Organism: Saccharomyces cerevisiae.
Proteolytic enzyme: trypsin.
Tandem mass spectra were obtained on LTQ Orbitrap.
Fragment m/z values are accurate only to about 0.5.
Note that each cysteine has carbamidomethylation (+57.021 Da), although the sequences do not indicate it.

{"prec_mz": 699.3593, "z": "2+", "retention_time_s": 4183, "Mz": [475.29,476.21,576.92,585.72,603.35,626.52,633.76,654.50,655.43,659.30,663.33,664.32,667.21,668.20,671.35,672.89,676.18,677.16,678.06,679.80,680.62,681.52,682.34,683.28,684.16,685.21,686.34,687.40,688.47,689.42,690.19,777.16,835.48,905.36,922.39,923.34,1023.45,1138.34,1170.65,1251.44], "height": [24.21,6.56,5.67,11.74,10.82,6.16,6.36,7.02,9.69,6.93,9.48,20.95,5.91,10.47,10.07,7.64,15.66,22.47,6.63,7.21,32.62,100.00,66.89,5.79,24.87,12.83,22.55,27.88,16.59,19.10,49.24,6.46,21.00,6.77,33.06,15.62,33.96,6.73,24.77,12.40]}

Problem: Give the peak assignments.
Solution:
p-H2O++: 690.19
y9+: 1023.45
y8+: 922.39
y6-NH3+: 687.40
y10+: 1170.65
y4+: 475.29
y6-H2O+: 686.34
b6-NH3+: 677.16
y7+: 835.48
b6-H2O+: 676.18
b11+: 1251.44
y10++: 585.72
y5+: 603.35
b10+: 1138.34
b6-NH3+ M+1: 678.06
b7-H2O+: 777.16
y11-H2O++: 633.76
y10-H2O++: 576.92

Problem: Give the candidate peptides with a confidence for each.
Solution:
* INFTSMTQSQIK	99%